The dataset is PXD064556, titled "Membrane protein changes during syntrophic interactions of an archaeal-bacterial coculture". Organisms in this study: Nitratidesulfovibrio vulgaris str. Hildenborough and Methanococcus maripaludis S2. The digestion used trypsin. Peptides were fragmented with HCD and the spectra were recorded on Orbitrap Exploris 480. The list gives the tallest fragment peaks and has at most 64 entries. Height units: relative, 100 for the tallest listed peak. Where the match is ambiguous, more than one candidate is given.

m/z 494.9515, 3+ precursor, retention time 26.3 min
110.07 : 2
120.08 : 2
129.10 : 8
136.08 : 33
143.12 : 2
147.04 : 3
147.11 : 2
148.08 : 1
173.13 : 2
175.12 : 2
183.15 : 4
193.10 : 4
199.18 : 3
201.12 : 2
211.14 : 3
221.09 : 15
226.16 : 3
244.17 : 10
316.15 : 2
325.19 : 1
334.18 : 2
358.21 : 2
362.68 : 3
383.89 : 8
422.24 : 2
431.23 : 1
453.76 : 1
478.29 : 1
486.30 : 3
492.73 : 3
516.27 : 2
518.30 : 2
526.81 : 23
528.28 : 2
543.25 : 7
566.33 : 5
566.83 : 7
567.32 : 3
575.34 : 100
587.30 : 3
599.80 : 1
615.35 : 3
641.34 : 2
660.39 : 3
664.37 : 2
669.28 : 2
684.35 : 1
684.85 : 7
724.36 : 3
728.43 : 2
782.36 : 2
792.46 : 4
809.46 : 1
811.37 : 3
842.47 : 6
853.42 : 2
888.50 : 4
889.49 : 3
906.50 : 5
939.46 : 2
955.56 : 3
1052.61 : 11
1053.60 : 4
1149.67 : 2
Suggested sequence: YGLPPLNLEKNPK, 99%
Modified residues: none
Calculated monoisotopic mass: 1481.8242 Da
Error: +5.7 ppm
Explained intensity: 76%
Cleavages seen: 12 of 12
Fragment annotation: 147.11 y1; 244.17 y2; 358.21 y3; 486.30 y4; 615.35 y5; 728.43 y6; 842.47 y7; 955.56 y8; 478.29 y8(2+); 1052.61 y9; 526.81 y9(2+); 1149.67 y10; 575.34 y10(2+); 383.89 y10(3+); 660.39 y12(2+); 221.09 b2; 334.18 b3; 431.23 b4; 528.28 b5; 129.10 y1-H2O; 226.16 y2-H2O; 518.30 y9-NH3(2+); 566.33 y10-H2O(2+); 566.83 y10-NH3(2+); 193.10 a2; 183.15 internal LP-CO; 211.14 internal LP; 325.19 internal PLN; 422.24 internal PPLN; 567.32 internal PLNLE; 664.37 internal PPLNLE; 136.08 immonium Y